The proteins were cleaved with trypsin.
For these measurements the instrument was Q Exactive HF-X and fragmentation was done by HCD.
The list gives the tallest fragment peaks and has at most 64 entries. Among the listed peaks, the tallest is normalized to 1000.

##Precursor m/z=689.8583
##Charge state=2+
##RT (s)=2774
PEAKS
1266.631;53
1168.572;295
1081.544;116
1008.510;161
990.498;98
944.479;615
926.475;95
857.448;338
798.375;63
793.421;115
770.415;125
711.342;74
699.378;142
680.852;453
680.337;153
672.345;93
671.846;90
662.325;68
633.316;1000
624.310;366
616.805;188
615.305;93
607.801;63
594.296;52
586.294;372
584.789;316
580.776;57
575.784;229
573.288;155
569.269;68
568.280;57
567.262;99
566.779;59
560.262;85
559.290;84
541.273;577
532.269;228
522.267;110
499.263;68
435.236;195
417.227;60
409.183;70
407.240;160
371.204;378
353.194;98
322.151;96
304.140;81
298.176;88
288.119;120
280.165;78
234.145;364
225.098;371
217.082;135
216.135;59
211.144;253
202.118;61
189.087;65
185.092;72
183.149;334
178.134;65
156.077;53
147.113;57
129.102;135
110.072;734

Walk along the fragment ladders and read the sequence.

A precursor at m/z 689.8583 with charge 2+ means a neutral mass of 1377.702 Da.

y ladder, read from the C-terminal end, beginning with water plus a proton (19.018):
y1 147.113: +128.095 = K
y2 234.145: +87.032 = S
y3 371.204: +137.059 = H
y4 499.263: +128.059 = Q
y5 586.294: +87.031 = S
y6 699.378: +113.084 = L/I
y7 770.415: +71.037 = A
y8 857.448: +87.033 = S
y9 944.479: +87.031 = S
y10 1081.544: +137.065 = H
y11 1168.572: +87.028 = S
Delta (MH+ - last y): 210.14 = possibly L/I + P (order not shown)

b ladder (N-terminus first), start = proton (1.007):
b2 211.144: +210.137 = possibly L/I + P (order not shown)
b3 298.176: +87.032 = S
b4 435.236: +137.060 = H
b5 522.267: +87.031 = S
b7 680.337: +158.070 = possibly A + S, or G + T (order not shown)
b8 793.421: +113.084 = L/I
b10 1008.510: +215.089 = possibly N + T, or Q + S (order not shown)
Difference between MH+ less water and the last b ion: 352.19 = an unassigned stretch

Result: [gap 210.137]SHSSALSQHSK, incomplete where a mass is shown. L stands for leucine or isoleucine, which have the same mass.

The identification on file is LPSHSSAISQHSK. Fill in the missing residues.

210.137 Da is LP, whose residues add up to 210.137.
The whole peptide comes to 1377.700 Da, against 1377.702 measured.

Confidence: 99%
Marked peaks: 147.113 y1 +K, 234.145 y2 +S, 371.204 y3 +H, 499.263 y4 +Q, 586.294 y5 +S, 699.378 y6 +I, 770.415 y7 +A, 857.448 y8 +S, 944.479 y9 +S, 1081.544 y10 +H, 541.273 y10++, 1168.572 y11 +S, 584.789 y11++, 633.316 y12++ +P, 211.144 b2 +LP, 298.176 b3 +S, 435.236 b4 +H, 522.267 b5 +S, 680.337 b7 +SA, 793.421 b8 +I, 1008.510 b10 +SQ, 573.288 b11++ +H, 616.805 b12++ +S, 129.102 y1-H2O, 216.135 y2-H2O, 353.194 y3-H2O, 568.280 y5-H2O, 569.269 y5-NH3, 926.475 y9-H2O, 532.269 y10-H2O++, 575.784 y11-H2O++, 624.310 y12-H2O++, 280.165 b3-H2O, 417.227 b4-H2O, 662.325 b7-H2O, 990.498 b10-H2O, 607.801 b12-H2O++, 183.149 a2, 407.240 a4, 680.852 precursor-H2O++, 185.092 internal PS, 225.098 internal SH, 304.140 internal PSH-H2O, 322.151 internal PSH, 409.183 internal PSHS, 110.072 imm H